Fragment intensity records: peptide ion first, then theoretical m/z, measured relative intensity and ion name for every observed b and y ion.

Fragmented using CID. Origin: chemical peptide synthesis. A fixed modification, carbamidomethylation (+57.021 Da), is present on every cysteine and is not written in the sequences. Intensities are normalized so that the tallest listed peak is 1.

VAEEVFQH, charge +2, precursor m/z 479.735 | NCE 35
[
859.394, Intensität 0.19 "y7"
803.393, Intensität 0.36 "b7"
788.357, Intensität 1.00 "y6"
675.335, Intensität 0.10 "b6"
659.315, Intensität 0.52 "y5"
530.272, Intensität 0.45 "y4"
528.266, Intensität 0.38 "b5"
431.204, Intensität 0.96 "y3"
430.201, Intensität 0.14 "y7^2"
429.198, Intensität 0.37 "b4"
394.682, Intensität 0.43 "y6^2"
330.161, Intensität 0.05 "y5^2"
300.155, Intensität 0.15 "b3"
284.135, Intensität 0.12 "y2"
265.640, Intensität 0.07 "y4^2"
171.113, Intensität 0.39 "b2"
156.077, Intensität 0.51 "y1"
]

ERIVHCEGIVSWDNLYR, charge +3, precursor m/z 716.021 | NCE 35
[
1351.664, Intensität 0.02 "y11"
1222.621, Intensität 0.10 "y10"
1193.609, Intensität 0.03 "b10"
1165.600, Intensität 0.03 "y9"
1094.541, Intensität 0.09 "b9"
1052.516, Intensität 0.63 "y8"
986.473, Intensität 0.11 "b16^2"
981.457, Intensität 0.06 "b8"
953.448, Intensität 1.00 "y7"
930.957, Intensität 0.03 "y15^2"
924.436, Intensität 0.02 "b7"
904.941, Intensität 0.07 "b15^2"
874.415, Intensität 0.02 "y14^2"
866.416, Intensität 0.37 "y6"
848.399, Intensität 0.05 "b14^2"
824.880, Intensität 0.12 "y13^2"
795.393, Intensität 0.03 "b6"
791.378, Intensität 0.18 "b13^2"
756.351, Intensität 0.06 "y12^2"
733.864, Intensität 0.07 "b12^2"
680.336, Intensität 0.32 "y5"
676.336, Intensität 0.02 "y11^2"
640.824, Intensität 0.39 "b11^2"
635.362, Intensität 0.25 "b5"
611.814, Intensität 0.01 "y10^2"
597.308, Intensität 0.97 "b10^2"
583.304, Intensität 0.16 "y9^2"
565.309, Intensität 0.18 "y4"
547.774, Intensität 0.71 "b9^2"
526.762, Intensität 0.05 "y8^2"
498.303, Intensität 0.12 "b4"
491.232, Intensität 0.67 "b8^2"
477.227, Intensität 0.02 "y7^2"
462.721, Intensität 0.17 "b7^2"
451.266, Intensität 0.03 "y3"
433.711, Intensität 0.04 "y6^2"
399.235, Intensität 0.03 "b3"
398.200, Intensität 0.08 "b6^2"
338.182, Intensität 0.06 "y2"
318.185, Intensität 0.03 "b5^2"
286.151, Intensität 0.02 "b2"
]

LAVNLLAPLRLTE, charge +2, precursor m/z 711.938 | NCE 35
[
1275.815, Intensität 0.02 "b12"
1238.747, Intensität 0.02 "y11"
1174.767, Intensität 0.11 "b11"
1139.678, Intensität 0.08 "y10"
1061.683, Intensität 0.09 "b10"
1025.635, Intensität 0.06 "y9"
912.551, Intensität 0.51 "y8"
905.582, Intensität 0.05 "b9"
799.467, Intensität 0.78 "y7"
728.430, Intensität 1.00 "y6"
695.445, Intensität 0.37 "b7"
638.411, Intensität 0.54 "b12^2"
631.377, Intensität 0.02 "y5"
624.408, Intensität 0.33 "b6"
619.877, Intensität 0.06 "y11^2"
587.887, Intensität 0.08 "b11^2"
570.343, Intensität 0.02 "y10^2"
531.345, Intensität 0.05 "b10^2"
518.293, Intensität 0.08 "y4"
511.324, Intensität 0.18 "b5"
398.240, Intensität 0.05 "b4"
362.192, Intensität 0.02 "y3"
284.197, Intensität 0.02 "b3"
249.108, Intensität 0.03 "y2"
]

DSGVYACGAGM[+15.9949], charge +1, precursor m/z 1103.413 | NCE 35
[
988.386, Intensität 0.04 "y10"
938.367, Intensität 0.44 "b10"
901.354, Intensität 0.21 "y9"
881.346, Intensität 1.00 "b9"
844.333, Intensität 0.04 "y8"
810.309, Intensität 0.15 "b8"
753.287, Intensität 0.38 "b7"
745.264, Intensität 0.53 "y7"
593.257, Intensität 0.05 "b6"
582.201, Intensität 0.43 "y6"
522.219, Intensität 0.02 "b5"
511.164, Intensität 0.46 "y5"
351.133, Intensität 0.02 "y4"
]

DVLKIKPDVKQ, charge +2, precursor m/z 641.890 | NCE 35
[
1136.704, Intensität 0.08 "b10"
1068.678, Intensität 0.02 "y9"
1008.609, Intensität 0.13 "b9"
955.594, Intensität 0.06 "y8"
909.540, Intensität 0.31 "b8"
827.499, Intensität 0.18 "y7"
794.513, Intensität 0.04 "b7"
714.414, Intensität 0.14 "y6"
697.461, Intensität 0.07 "b6"
586.320, Intensität 0.16 "y5"
584.377, Intensität 0.08 "y10^2"
569.366, Intensität 1.00 "b5"
534.842, Intensität 0.11 "y9^2"
504.808, Intensität 0.02 "b9^2"
478.300, Intensität 0.05 "y8^2"
456.282, Intensität 0.05 "b4"
374.240, Intensität 0.13 "y3"
357.711, Intensität 0.01 "y6^2"
328.187, Intensität 0.04 "b3"
275.171, Intensität 0.03 "y2"
215.103, Intensität 0.03 "b2"
]

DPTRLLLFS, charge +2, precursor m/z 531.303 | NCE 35
[
956.556, Intensität 0.04 "b8"
809.488, Intensität 0.34 "b7"
696.404, Intensität 0.26 "b6"
583.320, Intensität 0.03 "b5"
479.286, Intensität 1.00 "y4"
473.790, Intensität 0.03 "y8^2"
470.236, Intensität 0.04 "b4"
405.248, Intensität 0.05 "b7^2"
366.202, Intensität 0.10 "y3"
348.706, Intensität 0.01 "b6^2"
253.118, Intensität 0.18 "y2"
]

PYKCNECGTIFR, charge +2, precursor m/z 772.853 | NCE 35
[
1447.646, Intensität 0.02 "y11"
1370.587, Intensität 0.11 "b11"
1284.582, Intensität 0.19 "y10"
1223.518, Intensität 0.08 "b10"
1156.487, Intensität 0.91 "y9"
1110.434, Intensität 0.03 "b9"
1009.387, Intensität 0.03 "b8"
996.457, Intensität 0.39 "y8"
952.365, Intensität 0.05 "b7"
882.414, Intensität 0.13 "y7"
792.334, Intensität 0.11 "b6"
753.371, Intensität 0.37 "y6"
724.326, Intensität 0.38 "y11^2"
663.292, Intensität 0.10 "b5"
642.795, Intensität 1.00 "y10^2"
612.263, Intensität 0.03 "b10^2"
593.341, Intensität 0.15 "y5"
578.747, Intensität 0.03 "y9^2"
555.721, Intensität 0.04 "b9^2"
549.249, Intensität 0.07 "b4"
536.319, Intensität 0.05 "y4"
505.197, Intensität 0.03 "b8^2"
498.732, Intensität 0.07 "y8^2"
476.686, Intensität 0.02 "b7^2"
441.711, Intensität 0.03 "y7^2"
435.271, Intensität 0.05 "y3"
389.218, Intensität 0.10 "b3"
322.187, Intensität 0.08 "y2"
261.123, Intensität 0.06 "b2"
]

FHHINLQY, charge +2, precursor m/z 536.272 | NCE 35
[
890.463, Intensität 0.11 "b7"
787.410, Intensität 0.02 "y6"
762.405, Intensität 0.09 "b6"
650.351, Intensität 0.02 "y5"
649.320, Intensität 0.05 "b5"
445.735, Intensität 1.00 "b7^2"
423.224, Intensität 0.05 "y3"
422.194, Intensität 0.04 "b3"
381.706, Intensität 0.06 "b6^2"
310.140, Intensität 0.05 "y2"
285.135, Intensität 0.03 "b2"
182.081, Intensität 0.07 "y1"
]